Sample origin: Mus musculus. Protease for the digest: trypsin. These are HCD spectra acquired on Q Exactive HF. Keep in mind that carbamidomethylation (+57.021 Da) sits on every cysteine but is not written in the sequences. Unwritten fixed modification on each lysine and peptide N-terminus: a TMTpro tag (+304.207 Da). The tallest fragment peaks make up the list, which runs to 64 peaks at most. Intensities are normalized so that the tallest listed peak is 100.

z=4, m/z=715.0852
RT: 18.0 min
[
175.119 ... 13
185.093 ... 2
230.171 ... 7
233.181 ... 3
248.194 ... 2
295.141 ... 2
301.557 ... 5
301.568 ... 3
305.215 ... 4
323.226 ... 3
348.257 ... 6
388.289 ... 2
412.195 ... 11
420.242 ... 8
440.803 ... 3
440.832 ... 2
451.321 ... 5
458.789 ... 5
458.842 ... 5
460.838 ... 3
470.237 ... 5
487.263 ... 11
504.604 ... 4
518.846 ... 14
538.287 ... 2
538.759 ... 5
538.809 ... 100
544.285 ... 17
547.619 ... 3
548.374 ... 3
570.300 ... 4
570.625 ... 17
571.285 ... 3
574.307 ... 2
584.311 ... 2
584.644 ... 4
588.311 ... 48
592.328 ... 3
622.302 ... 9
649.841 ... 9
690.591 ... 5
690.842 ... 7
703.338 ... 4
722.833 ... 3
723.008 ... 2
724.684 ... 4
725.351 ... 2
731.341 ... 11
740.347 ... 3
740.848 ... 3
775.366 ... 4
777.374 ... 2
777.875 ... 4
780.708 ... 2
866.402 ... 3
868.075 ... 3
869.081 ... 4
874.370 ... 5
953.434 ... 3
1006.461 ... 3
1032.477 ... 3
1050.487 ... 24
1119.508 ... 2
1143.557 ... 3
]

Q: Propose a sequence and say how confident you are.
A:
- DSDKEDGRES[Phospho]PSYDTPSQR [confident]

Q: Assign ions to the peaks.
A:
m/z 175.119: y(1)
m/z 305.215: cleaved tag
m/z 420.242: b(1)
m/z 470.237: y(4)-NH3
m/z 487.263: y(4)
m/z 504.604: b(8)(3+)
m/z 547.619: b(9)(3+)
m/z 570.300: y(5)-H2O
m/z 571.285: y(5)-NH3
m/z 588.311: y(5)
m/z 592.328: b(5)(2+)
m/z 622.302: b(3)
m/z 649.841: b(6)(2+)
m/z 690.591: parent-H3PO4(4+)
m/z 690.842: parent-H3PO4(4+) M+1
m/z 703.338: y(6)
m/z 731.341: y(13)-H3PO4(2+)
m/z 866.402: y(7)
m/z 953.434: y(8)
m/z 1032.477: y(9)-H2O
m/z 1050.487: y(9)
m/z 1119.508: y(10)-H3PO4

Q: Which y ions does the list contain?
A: y1, y4, y5, y6, y7, y8 and y9.

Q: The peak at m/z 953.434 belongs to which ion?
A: The ion observed at m/z 953.434 is y(8). It represents the last 8 residues (SYDTPSQR), charge 1+.

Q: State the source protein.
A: Sodium bicarbonate cotransporter 3 (Slc4a7, Q8BTY2), residues 80 to 98.

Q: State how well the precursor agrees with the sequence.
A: A theoretical m/z of 715.0838 puts the error at +2.0 ppm.